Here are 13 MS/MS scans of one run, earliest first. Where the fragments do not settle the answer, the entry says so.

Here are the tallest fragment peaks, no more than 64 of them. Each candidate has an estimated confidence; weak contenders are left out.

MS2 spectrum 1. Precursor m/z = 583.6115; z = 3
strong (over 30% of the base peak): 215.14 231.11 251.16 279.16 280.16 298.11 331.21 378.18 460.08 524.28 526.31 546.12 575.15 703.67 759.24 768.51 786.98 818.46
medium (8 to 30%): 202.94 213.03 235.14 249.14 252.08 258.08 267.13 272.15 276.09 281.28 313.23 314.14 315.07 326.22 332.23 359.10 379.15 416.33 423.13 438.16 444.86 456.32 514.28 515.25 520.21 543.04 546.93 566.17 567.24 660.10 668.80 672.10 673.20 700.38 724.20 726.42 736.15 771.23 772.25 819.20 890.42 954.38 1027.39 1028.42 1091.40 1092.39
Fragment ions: 276.09 [y2 +EK] | 423.13 [y3 +M[Oxidation]] | 524.28 [y4 +T] | 724.20 [y6 +SI] | 954.38 [y8 +DD] | 1091.40 [y9 +H] | 703.67 [y11^2 +WK] | 818.46 [y13^2 +TE] | 215.14 [b2 +LT] | 258.08 [y2-H2O] | 326.22 [b3-H2O] | 546.12 [y9^2 or y13^3]
Proposed sequence: LTEWKHDDSITM[Oxidation]EK [0.99]
Theoretical neutral mass: 1747.8087 Da | Intensity explained: 19% | Protein match: Dipeptide-binding protein DppE (dppE, P26906)

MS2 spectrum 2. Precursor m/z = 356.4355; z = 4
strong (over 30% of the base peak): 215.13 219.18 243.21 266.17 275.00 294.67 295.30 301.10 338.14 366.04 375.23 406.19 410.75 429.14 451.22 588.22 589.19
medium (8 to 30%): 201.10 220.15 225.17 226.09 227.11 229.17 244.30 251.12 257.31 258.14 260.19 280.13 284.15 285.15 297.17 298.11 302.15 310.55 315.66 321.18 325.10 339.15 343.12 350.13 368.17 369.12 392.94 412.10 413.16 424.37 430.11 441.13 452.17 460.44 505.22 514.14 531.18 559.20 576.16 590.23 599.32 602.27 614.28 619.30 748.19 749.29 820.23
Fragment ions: 406.19 [y3 +MKK] | 505.22 [y4 +V] | 619.30 [y5 +N] | 424.37 [y7^2 +VE] | 301.10 [b2 +YH] | 429.14 [b3 +Q] | 215.13 [b3^2] | 576.16 [b4 +F] | 338.14 [b5^2 +V] | 412.10 [b3-NH3] | 559.20 [b4-NH3] | 430.11 [b3 13C]
Proposed sequence: YHQFVENVMKK [0.99]
Theoretical neutral mass: 1421.7126 Da | Intensity explained: 24% | Protein match: NADPH-dependent reductase BacG (bacG, P39644)

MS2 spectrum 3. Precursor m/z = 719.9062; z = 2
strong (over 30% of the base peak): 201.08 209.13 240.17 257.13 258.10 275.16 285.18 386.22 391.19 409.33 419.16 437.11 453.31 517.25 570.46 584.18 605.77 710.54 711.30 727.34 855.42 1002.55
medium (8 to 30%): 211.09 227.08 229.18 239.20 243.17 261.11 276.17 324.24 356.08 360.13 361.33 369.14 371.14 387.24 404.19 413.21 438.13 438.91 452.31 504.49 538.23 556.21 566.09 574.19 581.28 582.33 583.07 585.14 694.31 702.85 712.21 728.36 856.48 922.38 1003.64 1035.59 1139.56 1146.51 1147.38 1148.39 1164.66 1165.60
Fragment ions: 275.16 [y2 +QK] | 404.19 [y3 +E] | 517.25 [y4 +I] | 727.34 [y6 +PI] | 855.42 [y7 +K] | 1002.55 [y8 +F] | 1139.56 [y9 +H] | 570.46 [y9^2] | 605.77 [y10^2 +A] | 229.18 [b2 +EV] | 437.11 [b4 +AH] | 584.18 [b5 +F] | 922.38 [b8 +KPI] | 1035.59 [b9 +I] | 1164.66 [b10 +E] | 257.13 [y2-H2O] | 211.09 [b2-H2O] | 419.16 [b4-H2O] | 566.09 [b5-H2O] | 694.31 [b6-H2O] | 1146.51 [b10-H2O] | 201.08 [a2] | 556.21 [a5] | 711.30 [parent-H2O^2] | 438.13 [b4 13C] | 585.14 [b5 13C] | 728.36 [y6 13C] | 856.48 [y7 13C] | 1003.64 [y8 13C] | 1165.60 [b10 13C]
Proposed sequence: EVAHFKPIIEQK [0.99]
Theoretical neutral mass: 1437.7980 Da | Intensity explained: 55% | Protein match: Argininosuccinate synthase (argG, O34347)

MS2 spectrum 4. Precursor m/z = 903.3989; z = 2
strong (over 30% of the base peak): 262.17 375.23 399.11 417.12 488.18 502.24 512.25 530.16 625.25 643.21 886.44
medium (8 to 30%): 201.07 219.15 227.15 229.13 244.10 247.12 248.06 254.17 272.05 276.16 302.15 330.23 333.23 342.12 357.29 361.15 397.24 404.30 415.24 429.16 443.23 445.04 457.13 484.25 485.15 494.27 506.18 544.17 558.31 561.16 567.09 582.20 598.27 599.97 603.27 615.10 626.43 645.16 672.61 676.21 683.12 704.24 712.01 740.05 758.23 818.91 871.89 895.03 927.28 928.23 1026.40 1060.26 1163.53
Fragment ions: 262.17 [y2 +DK] | 333.23 [y3 +A] | 404.30 [y4 +A] | 567.09 [y5 +Y] | 415.24 [y7^2 +M[Oxidation]D] | 247.12 [b2 +VF] | 244.10 [y2-H2O] | 229.13 [b2-H2O] | 330.23 [b3-H2O] | 582.20 [b5-H2O] | 219.15 [a2]
Proposed sequence: VFTDHMFVM[Oxidation]DYAADK [0.55] or VFTDHM[Oxidation]FVMDYAADK [0.40]
The peaks do not settle the modification site.
Protein match: Branched-chain-amino-acid aminotransferase 2 (ilvK, P39576)

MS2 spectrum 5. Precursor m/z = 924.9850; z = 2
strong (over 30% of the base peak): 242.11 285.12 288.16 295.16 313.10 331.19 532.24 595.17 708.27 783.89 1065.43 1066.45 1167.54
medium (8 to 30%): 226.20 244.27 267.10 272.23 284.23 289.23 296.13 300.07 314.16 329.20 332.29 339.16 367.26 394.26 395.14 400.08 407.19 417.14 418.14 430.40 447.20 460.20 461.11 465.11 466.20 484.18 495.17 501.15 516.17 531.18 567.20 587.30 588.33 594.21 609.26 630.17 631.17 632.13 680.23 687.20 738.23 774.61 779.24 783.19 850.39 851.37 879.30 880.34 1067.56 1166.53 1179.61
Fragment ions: 272.23 [y2 +PR] | 400.08 [y3 +K] | 501.15 [y4 +T] | 630.17 [y5 +E] | 687.20 [y6 +G] | 850.39 [y7 +Y] | 244.27 [b3 +GVS] | 226.20 [b3-H2O] | 339.16 [b4-H2O] | 329.20 [a4]
Proposed sequence: GVSIQWNTLYGETKPR [0.90]
Theoretical neutral mass: 1847.9530 Da | Intensity explained: 13% | Protein match: Polyketide synthase PksJ (pksJ, P40806)

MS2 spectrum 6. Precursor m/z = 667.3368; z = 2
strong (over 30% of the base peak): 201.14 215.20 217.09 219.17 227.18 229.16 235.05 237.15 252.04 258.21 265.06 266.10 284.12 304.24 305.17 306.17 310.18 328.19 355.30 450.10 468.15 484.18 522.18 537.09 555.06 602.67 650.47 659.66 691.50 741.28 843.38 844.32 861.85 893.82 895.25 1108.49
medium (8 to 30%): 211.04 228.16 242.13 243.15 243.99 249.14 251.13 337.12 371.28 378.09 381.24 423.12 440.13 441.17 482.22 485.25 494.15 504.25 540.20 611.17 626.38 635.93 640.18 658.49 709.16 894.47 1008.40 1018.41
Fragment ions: 310.18 [y2 +YK] | 381.24 [y3 +A] | 482.22 [y4 +T] | 611.17 [y10^2] | 227.18 [b2 +IL] | 658.49 [parent-H2O^2]
Proposed sequence: ILFEDFSTAYK [0.90]
Theoretical neutral mass: 1332.6602 Da | Intensity explained: 7% | Protein match: Plipastatin synthase subunit B (ppsB, P39846)

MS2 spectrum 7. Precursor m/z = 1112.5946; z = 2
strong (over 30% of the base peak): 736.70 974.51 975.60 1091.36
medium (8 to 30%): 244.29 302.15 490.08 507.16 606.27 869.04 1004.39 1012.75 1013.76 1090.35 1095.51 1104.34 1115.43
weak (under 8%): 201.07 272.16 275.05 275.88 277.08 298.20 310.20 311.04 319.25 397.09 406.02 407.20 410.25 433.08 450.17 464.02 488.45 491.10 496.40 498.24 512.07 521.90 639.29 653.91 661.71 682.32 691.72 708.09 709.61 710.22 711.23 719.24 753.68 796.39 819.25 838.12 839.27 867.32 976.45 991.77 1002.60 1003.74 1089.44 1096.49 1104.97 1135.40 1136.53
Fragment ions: 319.25 [y3 +SGR] | 450.17 [y4 +M] | 507.16 [y5 +G] | 606.27 [y6 +V] | 719.24 [y7 +I] | 974.51 [y10 +AIA] | 736.70 [y14^2] | 1012.75 [y19^2] | 201.07 [b2 +TV] | 298.20 [b3 +P] | 302.15 [y3-NH3] | 433.08 [y4-NH3] | 1104.34 [parent-NH3^2] | 975.60 [y10 13C]
Proposed sequence: TVPVLQDRPEDAIAIVGMSGR [0.99]
Theoretical neutral mass: 2223.1682 Da | Intensity explained: 44% | Protein match: Polyketide synthase PksL (pksL, Q05470)

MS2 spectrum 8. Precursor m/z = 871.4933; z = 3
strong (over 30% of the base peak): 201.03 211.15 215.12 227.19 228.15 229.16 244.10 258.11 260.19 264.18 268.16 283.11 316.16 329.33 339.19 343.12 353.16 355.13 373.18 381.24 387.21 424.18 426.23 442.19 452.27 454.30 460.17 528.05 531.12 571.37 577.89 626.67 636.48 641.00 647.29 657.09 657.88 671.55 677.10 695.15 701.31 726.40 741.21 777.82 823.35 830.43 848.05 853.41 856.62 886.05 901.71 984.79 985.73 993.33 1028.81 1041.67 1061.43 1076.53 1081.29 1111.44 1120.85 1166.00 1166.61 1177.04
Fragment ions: 260.19 [y2 +IK] | 373.18 [y3 +L] | 460.17 [y4 +S] | 701.31 [y7 +GIA] | 830.43 [y8 +E] | 901.71 [y9 +A] | 1061.43 [y10 +C[Carbamidomethyl]] | 1081.29 [y21^2] | 1166.61 [y23^2 +GL] | 339.19 [b4] | 452.27 [b5 +L] | 823.35 [b9] | 671.55 [b14^2] | 856.62 [b17^2 +PLC[Carbamidomethyl]] | 1041.67 [b21^2] | 1120.85 [b23^2 +AS] | 1177.04 [b24^2 +L]
Proposed sequence: APLGLGSVKPNIGHPLC[Carbamidomethyl]AEGIASLIK [0.99]
Theoretical neutral mass: 2611.4520 Da | Intensity explained: 32% | Protein match: Polyketide synthase PksL (pksL, Q05470)

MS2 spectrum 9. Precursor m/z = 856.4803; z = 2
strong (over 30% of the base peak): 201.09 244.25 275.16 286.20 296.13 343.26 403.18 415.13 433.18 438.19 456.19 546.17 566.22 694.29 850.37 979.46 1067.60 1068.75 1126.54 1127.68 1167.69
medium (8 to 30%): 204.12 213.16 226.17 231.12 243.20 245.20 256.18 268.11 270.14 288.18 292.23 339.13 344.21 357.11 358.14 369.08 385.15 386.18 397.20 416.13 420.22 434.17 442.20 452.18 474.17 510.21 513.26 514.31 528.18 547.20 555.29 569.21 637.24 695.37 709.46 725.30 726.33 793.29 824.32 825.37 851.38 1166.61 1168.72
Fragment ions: 244.25 [y2 +PK] | 343.26 [y3 +V] | 442.20 [y4 +V] | 555.29 [y5 +L] | 1067.60 [y10] | 1166.61 [y11 +V] | 433.18 [b4] | 546.17 [b5 +L] | 226.17 [y2-H2O] | 286.20 [b3-H2O] | 415.13 [b4-H2O] | 528.18 [b5-H2O] | 416.13 [b4-H2O 13C] | 547.20 [b5 13C]
Proposed sequence: DSTELVGNEIVLVVPK [0.90]
Theoretical neutral mass: 1710.9404 Da | Intensity explained: 25% | Protein match: Putative ABC transporter substrate-binding lipoprotein YvgL (yvgL, O32208)

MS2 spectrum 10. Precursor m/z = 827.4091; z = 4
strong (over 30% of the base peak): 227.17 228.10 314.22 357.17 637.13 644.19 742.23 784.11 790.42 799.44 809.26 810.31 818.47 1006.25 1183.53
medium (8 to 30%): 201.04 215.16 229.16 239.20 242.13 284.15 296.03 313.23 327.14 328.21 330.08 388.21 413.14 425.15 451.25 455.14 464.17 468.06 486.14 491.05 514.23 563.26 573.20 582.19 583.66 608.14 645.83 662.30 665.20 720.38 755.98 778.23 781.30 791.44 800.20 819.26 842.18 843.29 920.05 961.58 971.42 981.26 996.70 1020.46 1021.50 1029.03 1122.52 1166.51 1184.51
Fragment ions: 357.17 [y3 +PIK] | 486.14 [y4 +E] | 573.20 [y5 +S] | 720.38 [y6 +F] | 1020.46 [y8 +NW] | 1183.53 [y9 +Y] | 239.20 [b2 +HT] | 451.25 [b4 +LV] | 645.83 [b13^2] | 755.98 [b15^2 +GY] | 799.44 [b16^2 +S] | 1006.25 [b21^2] | 242.13 [y2-H2O] | 1166.51 [y9-NH3] | 790.42 [b16-H2O^2] | 920.05 [b19^2 or y26^3] | 1184.51 [y9 13C]
Proposed sequence: HTLVVATADHSTGGYSIGADGIYNWFSEPIK [0.90]
Theoretical neutral mass: 3305.5993 Da | Intensity explained: 28% | Protein match: Alkaline phosphatase 3 (phoB, P19405)

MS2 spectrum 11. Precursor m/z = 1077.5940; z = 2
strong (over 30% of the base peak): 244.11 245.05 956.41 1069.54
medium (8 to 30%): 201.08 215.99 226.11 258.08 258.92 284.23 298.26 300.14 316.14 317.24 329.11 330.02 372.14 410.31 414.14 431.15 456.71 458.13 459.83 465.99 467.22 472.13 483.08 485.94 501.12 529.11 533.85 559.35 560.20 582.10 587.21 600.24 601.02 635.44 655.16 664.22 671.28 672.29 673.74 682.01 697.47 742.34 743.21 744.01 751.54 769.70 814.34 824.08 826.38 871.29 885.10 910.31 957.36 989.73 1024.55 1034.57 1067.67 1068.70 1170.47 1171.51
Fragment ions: 244.11 [y2 +PK] | 472.13 [y4 +DI] | 559.35 [y5 +S] | 956.41 [y10] | 1069.54 [y11 +I] | 871.29 [b11] | 226.11 [y2-H2O] | 467.22 [b6-H2O] | 672.29 [y6 or a8] | 814.34 [b10 or y8] | 1170.47 [y12 or a14] | 1068.70 [parent-H2O^2] | 957.36 [y10 13C]
Proposed sequence: IGVTGGSQGGGLTIAAAALSDIPK [0.90]
Theoretical neutral mass: 2153.1692 Da | Intensity explained: 32% | Protein match: Cephalosporin-C deacetylase (cah, P94388)

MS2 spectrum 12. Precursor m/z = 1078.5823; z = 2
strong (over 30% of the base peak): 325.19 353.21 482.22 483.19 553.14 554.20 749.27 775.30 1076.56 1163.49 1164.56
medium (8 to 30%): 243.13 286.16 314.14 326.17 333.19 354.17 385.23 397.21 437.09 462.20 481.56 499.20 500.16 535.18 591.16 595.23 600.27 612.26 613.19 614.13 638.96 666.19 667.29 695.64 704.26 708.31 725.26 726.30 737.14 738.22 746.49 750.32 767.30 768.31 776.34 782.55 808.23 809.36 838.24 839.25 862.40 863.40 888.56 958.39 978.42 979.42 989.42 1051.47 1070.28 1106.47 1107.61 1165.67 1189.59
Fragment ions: 1107.61 [y9] | 612.26 [b5] | 725.26 [b6 +I] | 838.24 [b7 +I] | 286.16 [y2-H2O] | 385.23 [y3-H2O] | 595.23 [b5-NH3] | 708.31 [b6-NH3] | 839.25 [b7 13C]
Proposed sequence: IPTWNIIPNPLFFEAVER [0.90]
Theoretical neutral mass: 2155.1466 Da | Intensity explained: 11% | Protein match: Uncharacterized lipoprotein YfjD (yfjD, O31555)

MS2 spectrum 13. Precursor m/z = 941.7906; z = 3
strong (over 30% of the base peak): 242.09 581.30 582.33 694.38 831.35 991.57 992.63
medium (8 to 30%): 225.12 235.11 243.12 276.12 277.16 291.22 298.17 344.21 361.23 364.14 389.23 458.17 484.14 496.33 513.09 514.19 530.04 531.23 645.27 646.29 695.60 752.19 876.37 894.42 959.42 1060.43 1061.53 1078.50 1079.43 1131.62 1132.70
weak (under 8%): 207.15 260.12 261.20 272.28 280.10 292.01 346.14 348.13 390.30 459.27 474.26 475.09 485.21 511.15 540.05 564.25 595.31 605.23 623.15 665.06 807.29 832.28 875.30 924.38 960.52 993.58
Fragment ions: 484.14 [y4] | 581.30 [y5 +P] | 291.22 [y5^2] | 694.38 [y6 +L] | 894.42 [y8 +SI] | 991.57 [y9 +P] | 496.33 [y9^2] | 1078.50 [y10 +S] | 344.21 [b3 +QNT] | 530.04 [b4 +W] | 875.30 [b7 +SEE] | 564.25 [y5-NH3] | 225.12 [b2-H2O] | 513.09 [b4-NH3] | 582.33 [y5 13C] | 992.63 [y9 13C]
Proposed sequence: QNTWSEEMC[Carbamidomethyl]DIFGFSPSILPPLVR [0.90]
Theoretical neutral mass: 2822.3408 Da | Intensity explained: 36% | Protein match: Putative sugar kinase YoaC (yoaC, O34861)

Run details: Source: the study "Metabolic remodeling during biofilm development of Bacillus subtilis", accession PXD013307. Origin (species): Bacillus subtilis subsp. subtilis NCIB 3610 = ATCC 6051 = DSM 10. The sample: strain: NCIB 3610; material: pellicle biofilm cells; time: 28 h. Peptides were produced with trypsin as the protease. These are HCD spectra. MS2 resolution: low (0.5 m/z tolerance).